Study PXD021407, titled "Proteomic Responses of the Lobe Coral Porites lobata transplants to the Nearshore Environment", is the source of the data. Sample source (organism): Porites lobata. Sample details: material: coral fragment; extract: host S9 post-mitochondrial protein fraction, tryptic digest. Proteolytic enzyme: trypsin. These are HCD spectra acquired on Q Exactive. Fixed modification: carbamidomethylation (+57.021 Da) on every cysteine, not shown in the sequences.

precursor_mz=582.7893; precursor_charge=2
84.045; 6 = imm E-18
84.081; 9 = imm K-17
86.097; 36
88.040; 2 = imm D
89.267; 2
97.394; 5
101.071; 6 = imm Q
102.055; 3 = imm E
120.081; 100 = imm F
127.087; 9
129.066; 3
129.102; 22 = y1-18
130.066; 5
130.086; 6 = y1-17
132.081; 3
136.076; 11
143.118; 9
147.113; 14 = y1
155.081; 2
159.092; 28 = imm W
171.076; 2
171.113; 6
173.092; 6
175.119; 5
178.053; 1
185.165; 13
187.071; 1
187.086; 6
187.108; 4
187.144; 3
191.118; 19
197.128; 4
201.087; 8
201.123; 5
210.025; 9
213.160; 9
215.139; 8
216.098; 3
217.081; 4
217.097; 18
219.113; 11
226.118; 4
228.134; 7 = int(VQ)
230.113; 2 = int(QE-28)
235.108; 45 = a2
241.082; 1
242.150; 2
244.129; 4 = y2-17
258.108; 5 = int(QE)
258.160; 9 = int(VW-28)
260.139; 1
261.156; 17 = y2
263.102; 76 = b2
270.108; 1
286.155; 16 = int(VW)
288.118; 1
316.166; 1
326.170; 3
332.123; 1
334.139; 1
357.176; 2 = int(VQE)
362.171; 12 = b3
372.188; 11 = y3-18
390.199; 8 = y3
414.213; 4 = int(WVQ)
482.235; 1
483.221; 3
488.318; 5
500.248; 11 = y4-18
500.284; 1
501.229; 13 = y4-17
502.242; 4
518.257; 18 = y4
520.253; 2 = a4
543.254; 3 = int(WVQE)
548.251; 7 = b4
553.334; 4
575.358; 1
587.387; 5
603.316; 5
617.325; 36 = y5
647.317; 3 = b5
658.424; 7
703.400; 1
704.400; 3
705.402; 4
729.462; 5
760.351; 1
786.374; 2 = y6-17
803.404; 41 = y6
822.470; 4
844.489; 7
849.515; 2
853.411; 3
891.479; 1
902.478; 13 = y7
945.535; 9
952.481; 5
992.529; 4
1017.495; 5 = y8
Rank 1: FDVWVQENK (confidence 99%)
Formula: C54H77N13O16
Mass error: +2.5 ppm
Taxon: Porites lobata
Precursor neutral mass: 1163.564 Da
Residues whose order the peaks leave open: none